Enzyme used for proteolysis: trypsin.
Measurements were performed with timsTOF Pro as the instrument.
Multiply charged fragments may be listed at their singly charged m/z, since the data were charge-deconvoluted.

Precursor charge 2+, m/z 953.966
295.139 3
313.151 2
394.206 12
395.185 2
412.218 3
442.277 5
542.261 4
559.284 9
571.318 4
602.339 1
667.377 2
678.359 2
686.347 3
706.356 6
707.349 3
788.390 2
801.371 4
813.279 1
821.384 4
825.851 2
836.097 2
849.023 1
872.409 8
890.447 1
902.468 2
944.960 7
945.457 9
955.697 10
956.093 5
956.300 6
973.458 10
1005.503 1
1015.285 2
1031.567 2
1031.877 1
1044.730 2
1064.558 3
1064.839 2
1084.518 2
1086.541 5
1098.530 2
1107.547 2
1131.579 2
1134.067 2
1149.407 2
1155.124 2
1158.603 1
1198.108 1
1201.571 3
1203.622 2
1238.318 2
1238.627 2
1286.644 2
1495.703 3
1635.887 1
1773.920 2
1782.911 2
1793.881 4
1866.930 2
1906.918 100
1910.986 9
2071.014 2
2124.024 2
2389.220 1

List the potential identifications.
- NPTVFFDITADDEPLGR | 99%

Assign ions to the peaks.
295.139 is b3-H2O, 313.151 is b3, 394.206 is b4-H2O, 412.218 is b4, 442.277 is y4, 542.261 is b5-NH3, 559.284 is b5, 571.318 is y5, 678.359 is a6, 686.347 is y6, 706.356 is b6, 801.371 is y7, 821.384 is b7, 872.409 is y8, 944.960 is prec-H2O++, 945.457 is prec-NH3++, 973.458 is y9, 1086.541 is y10, 1201.571 is y11, 1495.703 is y13, 1906.918 is prec

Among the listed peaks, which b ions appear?
b3, b4, b5, b6 and b7.